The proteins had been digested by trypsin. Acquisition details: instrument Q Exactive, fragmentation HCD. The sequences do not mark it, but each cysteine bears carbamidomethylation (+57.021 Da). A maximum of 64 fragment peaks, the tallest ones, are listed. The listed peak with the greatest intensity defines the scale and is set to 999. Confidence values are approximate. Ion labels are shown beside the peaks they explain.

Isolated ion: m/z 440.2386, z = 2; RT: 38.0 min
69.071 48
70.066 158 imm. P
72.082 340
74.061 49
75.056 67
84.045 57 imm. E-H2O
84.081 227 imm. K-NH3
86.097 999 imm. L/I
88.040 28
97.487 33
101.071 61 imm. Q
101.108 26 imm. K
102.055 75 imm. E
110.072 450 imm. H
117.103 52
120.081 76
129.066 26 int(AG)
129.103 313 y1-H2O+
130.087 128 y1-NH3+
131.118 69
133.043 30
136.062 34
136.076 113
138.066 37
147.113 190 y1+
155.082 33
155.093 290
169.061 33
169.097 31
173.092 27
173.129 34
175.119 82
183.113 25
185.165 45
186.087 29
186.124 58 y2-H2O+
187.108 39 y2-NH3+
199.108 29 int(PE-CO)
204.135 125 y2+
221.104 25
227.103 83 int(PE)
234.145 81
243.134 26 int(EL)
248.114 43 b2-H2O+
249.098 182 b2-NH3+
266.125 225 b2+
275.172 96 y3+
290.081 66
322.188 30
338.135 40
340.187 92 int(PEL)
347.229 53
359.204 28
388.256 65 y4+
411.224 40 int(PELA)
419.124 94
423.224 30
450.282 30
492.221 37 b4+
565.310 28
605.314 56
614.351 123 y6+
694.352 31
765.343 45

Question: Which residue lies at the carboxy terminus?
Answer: K = lysine.

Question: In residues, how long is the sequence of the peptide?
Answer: It contains 8 residues.

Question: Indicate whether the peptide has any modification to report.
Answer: Modifications to report: none.

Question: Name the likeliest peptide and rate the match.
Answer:
  HQPELAGK (prob. 0.99)

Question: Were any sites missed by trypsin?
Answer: None present.

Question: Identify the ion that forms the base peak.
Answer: That's imm. L/I at m/z 86.097, in other words the immonium ion of leucine or isoleucine.

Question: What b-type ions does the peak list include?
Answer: b2 and b4.